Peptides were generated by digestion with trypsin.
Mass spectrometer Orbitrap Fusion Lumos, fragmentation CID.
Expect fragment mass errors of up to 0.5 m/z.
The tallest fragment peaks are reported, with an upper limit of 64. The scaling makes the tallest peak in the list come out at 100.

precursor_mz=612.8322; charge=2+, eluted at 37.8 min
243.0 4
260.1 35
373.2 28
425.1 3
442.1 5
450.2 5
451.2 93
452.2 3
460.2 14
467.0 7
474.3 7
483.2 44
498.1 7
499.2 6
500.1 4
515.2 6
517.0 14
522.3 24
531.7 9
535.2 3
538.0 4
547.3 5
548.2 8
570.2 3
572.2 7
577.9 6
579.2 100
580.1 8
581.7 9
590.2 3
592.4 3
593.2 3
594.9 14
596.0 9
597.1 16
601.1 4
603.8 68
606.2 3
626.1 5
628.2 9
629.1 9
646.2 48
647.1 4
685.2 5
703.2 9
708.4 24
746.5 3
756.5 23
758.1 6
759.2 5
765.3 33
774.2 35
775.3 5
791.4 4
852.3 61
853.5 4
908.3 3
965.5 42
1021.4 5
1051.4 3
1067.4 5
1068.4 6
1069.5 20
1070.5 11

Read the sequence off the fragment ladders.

The precursor sits at m/z 612.8322 with charge 2+, so the neutral mass is 1223.650 Da.

Take water plus a proton (19.018) as the start and read the y series from the C-terminus:
y1 451.2: +432.2 = K(+304.21)
y2 522.3: +71.1 = A
y3 579.2: +56.9 = G
y4 708.4: +129.2 = E
y5 765.3: +56.9 = G
y6 852.3: +87.0 = S
y7 965.5: +113.2 = L/I
Intact peptide (MH+) less the final y ion: 259.2 = a gap that may be C(+57.02) + V, or M + Q (this step gives no order)

Here is the b series, read from the N-terminus and starting from a proton (1.007):
b2 260.1: +259.1 = a gap that may be C(+57.02) + V, or M + Q (this step gives no order)
b3 373.2: +113.1 = L/I
b4 460.2: +87.0 = S
b5 517.0: +56.8 = G
b6 646.2: +129.2 = E
b7 703.2: +57.0 = G
b8 774.2: +71.0 = A
The whole peptide (MH+ - H2O) lies 432.4 above the last b ion, matching K(+304.21)

From these steps alone: <259.1>LSGEGAK(tmtpro). L stands for leucine or isoleucine, which have the same mass.

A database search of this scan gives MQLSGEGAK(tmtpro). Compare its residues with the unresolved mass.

MQ weighs 259.099, for the gap of 259.1.
Peptide mass: 1223.650 Da (calculated).

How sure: very high
Explained peaks:
m/z 451.2: y1
m/z 522.3: y2
m/z 579.2: y3
m/z 708.4: y4
m/z 765.3: y5
m/z 852.3: y6
m/z 965.5: y7
m/z 483.2: y7(2+)
m/z 547.3: y8(2+)
m/z 260.1: b2
m/z 373.2: b3
m/z 460.2: b4
m/z 517.0: b5
m/z 646.2: b6
m/z 703.2: b7
m/z 774.2: b8
m/z 243.0: b2-NH3
m/z 442.1: b4-H2O
m/z 628.2: b6-H2O
m/z 685.2: b7-H2O
m/z 603.8: prec-H2O(2+)
m/z 452.2: y1 iso1
m/z 580.1: y3 iso1
m/z 647.1: b6 iso1
m/z 775.3: b8 iso1
m/z 853.5: y6 iso1